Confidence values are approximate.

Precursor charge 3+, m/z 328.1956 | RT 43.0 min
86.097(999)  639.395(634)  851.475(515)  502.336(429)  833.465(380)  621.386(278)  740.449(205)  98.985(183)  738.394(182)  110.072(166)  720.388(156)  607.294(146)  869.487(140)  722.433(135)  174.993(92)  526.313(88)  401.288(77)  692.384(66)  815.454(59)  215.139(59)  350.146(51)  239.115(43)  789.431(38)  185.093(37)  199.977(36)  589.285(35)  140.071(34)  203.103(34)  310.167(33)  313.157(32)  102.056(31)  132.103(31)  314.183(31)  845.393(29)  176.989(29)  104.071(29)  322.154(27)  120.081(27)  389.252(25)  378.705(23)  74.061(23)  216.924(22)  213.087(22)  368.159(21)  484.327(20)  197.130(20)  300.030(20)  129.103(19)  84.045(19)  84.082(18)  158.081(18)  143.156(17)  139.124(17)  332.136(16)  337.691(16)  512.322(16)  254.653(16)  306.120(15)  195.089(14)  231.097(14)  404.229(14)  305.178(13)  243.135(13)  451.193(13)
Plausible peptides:
- LETHTRLI (prob. 95%)
Modified residues: none; Elemental formula: C43H75N13O13; Calculated monoisotopic mass: 981.5607 Da; Precursor error: +4.3 ppm; Backbone bonds with an ion: 7 of 7; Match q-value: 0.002; Protein: Membrane-bound transcription factor site-2 protease (MBTPS2, O43462); Measured neutral mass: 981.565 Da; Stretches of unproven order: none
Explained peaks: 74.06 [immonium T], 84.05 [immonium E-H2O], 86.10 [immonium L/I], 102.06 [immonium E], 110.07 [immonium H], 132.10 [y1], 203.10 [ET-CO internal], 213.09 [ET-H2O internal], 215.14 [a2], 231.10 [ET internal], 239.12 [TH internal], 243.14 [b2], 350.15 [ETH-H2O internal], 368.16 [ETH internal], 401.29 [y3], 484.33 [y4-H2O], 502.34 [y4], 621.39 [y5-H2O], 639.40 [y5], 720.39 [b6-H2O], 722.43 [y6-H2O], 738.39 [b6], 740.45 [y6], 833.47 [b7-H2O], 851.48 [b7], 869.49 [y7]

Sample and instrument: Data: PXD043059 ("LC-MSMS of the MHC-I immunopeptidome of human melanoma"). This sample is of Homo sapiens origin. Experimental condition: extract: MHC class I immunoprecipitated peptides. Data were acquired on peptides that had not been treated with a protease. Recorded on orbitrap.